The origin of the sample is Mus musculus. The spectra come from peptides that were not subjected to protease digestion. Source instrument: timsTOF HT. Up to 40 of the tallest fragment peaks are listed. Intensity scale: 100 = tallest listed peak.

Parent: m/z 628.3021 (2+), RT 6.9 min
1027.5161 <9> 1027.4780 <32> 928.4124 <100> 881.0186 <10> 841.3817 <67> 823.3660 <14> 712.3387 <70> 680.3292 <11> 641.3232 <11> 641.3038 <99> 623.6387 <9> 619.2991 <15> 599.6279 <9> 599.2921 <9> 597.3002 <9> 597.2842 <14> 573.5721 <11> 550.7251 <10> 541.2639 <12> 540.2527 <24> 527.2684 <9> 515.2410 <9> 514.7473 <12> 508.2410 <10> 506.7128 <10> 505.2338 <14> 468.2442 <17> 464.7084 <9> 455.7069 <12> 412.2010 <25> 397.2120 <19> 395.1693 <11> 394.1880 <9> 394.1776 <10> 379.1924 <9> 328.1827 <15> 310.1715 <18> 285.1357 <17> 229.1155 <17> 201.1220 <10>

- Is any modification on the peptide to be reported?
  No modifications to list.

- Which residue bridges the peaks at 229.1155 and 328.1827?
  The gap is 99.0672, which matches valine (V), residue mass 99.0684.

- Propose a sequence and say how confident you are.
  EVVSEATQQQH
ID confidence: 99%

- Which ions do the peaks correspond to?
  201.12: a2
229.12: b2
310.17: b3-H2O
328.18: b3
395.17: y3-NH3
397.21: b4-H2O
412.20: y3
455.71: y8-H2O++
464.71: y8++
505.23: y9-H2O++
540.25: y4
597.28: b6-H2O
619.30: parent-H2O++
641.30: y5
712.34: y6
823.37: y7-H2O
841.38: y7
928.41: y8
1027.48: y9

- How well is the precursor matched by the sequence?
  theoretical_mz=628.2993; error=+4.5 ppm.